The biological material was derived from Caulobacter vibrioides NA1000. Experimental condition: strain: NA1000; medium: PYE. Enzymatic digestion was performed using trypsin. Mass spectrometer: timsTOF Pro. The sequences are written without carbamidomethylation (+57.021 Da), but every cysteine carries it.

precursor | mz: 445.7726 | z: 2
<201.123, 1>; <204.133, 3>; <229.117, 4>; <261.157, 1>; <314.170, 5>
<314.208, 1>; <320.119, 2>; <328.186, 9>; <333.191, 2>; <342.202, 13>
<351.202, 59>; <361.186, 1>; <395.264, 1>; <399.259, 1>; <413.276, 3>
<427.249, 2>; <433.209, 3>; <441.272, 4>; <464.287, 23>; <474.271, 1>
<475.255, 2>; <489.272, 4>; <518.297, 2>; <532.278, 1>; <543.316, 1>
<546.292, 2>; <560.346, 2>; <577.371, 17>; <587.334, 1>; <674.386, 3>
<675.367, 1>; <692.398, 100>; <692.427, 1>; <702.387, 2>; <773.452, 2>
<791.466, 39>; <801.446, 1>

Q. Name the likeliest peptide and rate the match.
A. VVDLIFGK (confidence 99%)

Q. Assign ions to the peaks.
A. 692.398: y(6); 351.202: y(3); 791.466: y(7); 464.287: y(4); 577.371: y(5); 342.202: DLI internal; 328.186: VDL internal; 314.170: b(3); 229.117: DL internal; 489.272: DLIF internal; 441.272: VDLI internal; 674.386: y(6)-18; 204.133: y(2); 560.346: y(5)-17; 333.191: y(3)-18; 773.452: y(7)-18; 675.367: y(6)-17; 261.157: IF internal; 201.123: DL-28 internal